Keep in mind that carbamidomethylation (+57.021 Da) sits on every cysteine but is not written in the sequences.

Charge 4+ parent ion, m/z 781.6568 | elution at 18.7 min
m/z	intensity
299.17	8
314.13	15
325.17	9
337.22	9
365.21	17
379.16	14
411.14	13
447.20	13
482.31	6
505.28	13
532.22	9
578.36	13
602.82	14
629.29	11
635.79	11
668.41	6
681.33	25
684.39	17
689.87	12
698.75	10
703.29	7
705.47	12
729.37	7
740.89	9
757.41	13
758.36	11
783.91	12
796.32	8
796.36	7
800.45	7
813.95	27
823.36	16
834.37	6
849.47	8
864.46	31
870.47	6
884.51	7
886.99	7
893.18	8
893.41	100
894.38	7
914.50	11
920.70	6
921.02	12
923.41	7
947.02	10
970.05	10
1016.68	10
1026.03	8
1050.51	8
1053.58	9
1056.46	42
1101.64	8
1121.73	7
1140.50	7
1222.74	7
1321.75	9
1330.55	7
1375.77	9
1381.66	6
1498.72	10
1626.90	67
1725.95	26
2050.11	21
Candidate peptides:
* GHPSPEAFVKPGPLVLVLQTYPDQSYQR, probability 0.90
Precursor mass error: -6.7 ppm
Protein match: Zona pellucida sperm-binding protein 2 (Zp2, P20239)
Fragment assignments:
299.17	8	?
314.13	15	internal SPE
325.17	9	?
337.22	9	?
365.21	17	?
379.16	14	internal QSY
411.14	13	?
447.20	13	y7^2+
482.31	6	?
505.28	13	b15^3+
532.22	9	?
578.36	13	?
602.82	14	?
629.29	11	internal PSPEAF
635.79	11	?
668.41	6	?
681.33	25	y5
684.39	17	?
689.87	12	?
698.75	10	?
703.29	7	?
705.47	12	?
729.37	7	?
740.89	9	?
757.41	13	b15^2+
758.36	11	?
783.91	12	?
796.32	8	?
796.36	7	y6
800.45	7	?
813.95	27	b16^2+
823.36	16	b8
834.37	6	?
849.47	8	?
864.46	31	?
870.47	6	?
884.51	7	?
886.99	7	?
893.18	8	?
893.41	100	y7
894.38	7	?
914.50	11	?
920.70	6	?
921.02	12	?
923.41	7	?
947.02	10	?
970.05	10	?
1016.68	10	?
1026.03	8	?
1050.51	8	b10
1053.58	9	?
1056.46	42	y8
1101.64	8	?
1121.73	7	?
1140.50	7	y9-NH3
1222.74	7	?
1321.75	9	?
1330.55	7	?
1375.77	9	?
1381.66	6	y11-NH3
1498.72	10	?
1626.90	67	b16
1725.95	26	b17
2050.11	21	b20-H2O

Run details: This sample is of Mus musculus origin. The study compares zona pellucida proteins isolated from metaphase II oocytes of young and middle-aged female mice to examine how reproductive aging changes the zona pellucida proteome. Zona pellucida isolated from MII oocytes. Sample details: material: zona pellucida from MII oocytes. The peptides come from proteins digested with trypsin.